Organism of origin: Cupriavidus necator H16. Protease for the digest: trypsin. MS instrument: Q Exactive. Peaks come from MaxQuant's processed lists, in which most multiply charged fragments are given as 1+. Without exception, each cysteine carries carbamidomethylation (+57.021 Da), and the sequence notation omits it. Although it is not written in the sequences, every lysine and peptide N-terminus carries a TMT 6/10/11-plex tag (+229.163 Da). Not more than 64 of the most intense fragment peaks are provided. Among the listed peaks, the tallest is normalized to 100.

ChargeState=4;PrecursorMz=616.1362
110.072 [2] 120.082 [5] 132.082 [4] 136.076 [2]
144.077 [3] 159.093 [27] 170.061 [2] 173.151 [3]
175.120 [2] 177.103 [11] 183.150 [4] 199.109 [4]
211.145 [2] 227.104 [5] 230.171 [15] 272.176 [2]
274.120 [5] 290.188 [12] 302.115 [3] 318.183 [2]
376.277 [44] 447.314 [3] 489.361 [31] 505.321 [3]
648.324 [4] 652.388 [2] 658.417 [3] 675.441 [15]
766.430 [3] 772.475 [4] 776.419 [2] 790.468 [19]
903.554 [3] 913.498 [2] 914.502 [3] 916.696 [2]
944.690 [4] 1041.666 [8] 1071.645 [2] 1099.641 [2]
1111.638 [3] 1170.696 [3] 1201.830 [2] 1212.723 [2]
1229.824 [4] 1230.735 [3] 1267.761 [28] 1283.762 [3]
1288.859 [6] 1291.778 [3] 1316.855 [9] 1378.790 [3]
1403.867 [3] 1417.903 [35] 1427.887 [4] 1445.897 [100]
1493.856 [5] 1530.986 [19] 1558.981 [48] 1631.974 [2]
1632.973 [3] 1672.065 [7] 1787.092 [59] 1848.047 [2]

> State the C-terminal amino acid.
Lysine (K).

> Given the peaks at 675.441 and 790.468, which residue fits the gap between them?
gap=115.027; residue=aspartate (D); residue mass=115.027

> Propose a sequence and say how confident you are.
KKPSTSELIDWLK, confident

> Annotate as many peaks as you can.
* 159.09 = immonium W
* 230.17 = intact tag
* 274.12 = int(DW-CO)
* 302.12 = int(DW)
* 376.28 = y1
* 489.36 = y2
* 658.42 = y3-NH3
* 675.44 = y3
* 790.47 = y4
* 903.55 = y5
* 916.70 = a2
* 944.69 = b2
* 1201.83 = a5
* 1229.82 = b5
* 1288.86 = a6
* 1316.86 = b6
* 1417.90 = a7
* 1427.89 = b7-H2O
* 1445.90 = b7
* 1530.99 = a8
* 1558.98 = b8
* 1672.07 = b9
* 1787.09 = b10

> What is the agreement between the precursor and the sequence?
Computed m/z 616.1355, giving +1.2 ppm error.

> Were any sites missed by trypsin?
Missed after K1; count 1.